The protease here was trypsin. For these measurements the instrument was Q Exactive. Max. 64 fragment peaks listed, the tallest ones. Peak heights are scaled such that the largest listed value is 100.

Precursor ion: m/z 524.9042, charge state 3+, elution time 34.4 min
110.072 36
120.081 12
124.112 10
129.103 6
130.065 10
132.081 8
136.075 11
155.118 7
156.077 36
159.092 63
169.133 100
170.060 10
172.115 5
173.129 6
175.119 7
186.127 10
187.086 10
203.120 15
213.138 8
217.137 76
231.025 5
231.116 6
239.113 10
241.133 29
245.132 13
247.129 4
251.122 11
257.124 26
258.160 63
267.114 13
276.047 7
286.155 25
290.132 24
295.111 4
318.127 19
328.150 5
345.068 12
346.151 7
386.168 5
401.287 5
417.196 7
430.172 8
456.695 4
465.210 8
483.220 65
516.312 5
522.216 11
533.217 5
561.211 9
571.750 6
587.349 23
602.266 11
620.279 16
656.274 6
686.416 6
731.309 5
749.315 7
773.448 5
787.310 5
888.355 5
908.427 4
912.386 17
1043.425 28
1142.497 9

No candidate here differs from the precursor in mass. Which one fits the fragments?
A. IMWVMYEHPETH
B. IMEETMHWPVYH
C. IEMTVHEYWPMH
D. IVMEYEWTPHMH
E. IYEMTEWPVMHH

(A)

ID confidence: 99%
Marked peaks:
217.137: a2
483.220: y4
159.092: immonium W
258.160: internal-WV-CO
156.077: y1
110.072: immonium H
1043.425: y8
257.124: y2
286.155: internal-WV
290.132: internal-MW-CO
318.127: internal-MW
912.386: y7
620.279: y5
203.120: internal-VM-CO
267.114: internal-MY-CO
245.132: b2
136.075: immonium Y
522.216: y8 2+
602.266: y5-H2O
239.113: y2-H2O
561.211: internal-MYEH
1142.497: y9
465.210: y4-H2O
430.172: internal-YEH
749.315: y6
417.196: internal-MWV
571.750: y9 2+
231.116: internal-VM
386.168: y3
328.150: internal-PET
731.309: y6-H2O
295.111: internal-MY
456.695: y7 2+